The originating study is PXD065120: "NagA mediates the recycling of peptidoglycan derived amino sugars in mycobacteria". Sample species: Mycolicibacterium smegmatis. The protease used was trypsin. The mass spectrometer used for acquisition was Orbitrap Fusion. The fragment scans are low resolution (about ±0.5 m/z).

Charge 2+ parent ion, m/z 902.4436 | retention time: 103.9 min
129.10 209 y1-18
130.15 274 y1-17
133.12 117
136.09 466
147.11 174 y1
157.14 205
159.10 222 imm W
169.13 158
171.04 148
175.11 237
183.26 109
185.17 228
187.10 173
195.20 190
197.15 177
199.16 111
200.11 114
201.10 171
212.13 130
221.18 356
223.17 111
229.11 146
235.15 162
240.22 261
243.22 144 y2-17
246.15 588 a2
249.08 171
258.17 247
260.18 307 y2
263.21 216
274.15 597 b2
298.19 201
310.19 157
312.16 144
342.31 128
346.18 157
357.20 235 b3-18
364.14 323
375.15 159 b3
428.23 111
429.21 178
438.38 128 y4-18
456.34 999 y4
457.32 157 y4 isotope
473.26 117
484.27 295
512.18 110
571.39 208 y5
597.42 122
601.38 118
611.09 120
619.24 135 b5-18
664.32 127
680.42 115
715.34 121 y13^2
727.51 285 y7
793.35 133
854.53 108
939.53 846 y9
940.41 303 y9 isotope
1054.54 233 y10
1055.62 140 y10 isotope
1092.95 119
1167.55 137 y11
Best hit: SWTFDLDPDGVDPVLK
Probability correct: 0.99
Bond coverage: 10 of 15 | Measured neutral mass: 1802.873 Da | Order not shown by the fragments: S1-W2, F4-D5, P8-D9, G10-V11, P13-V14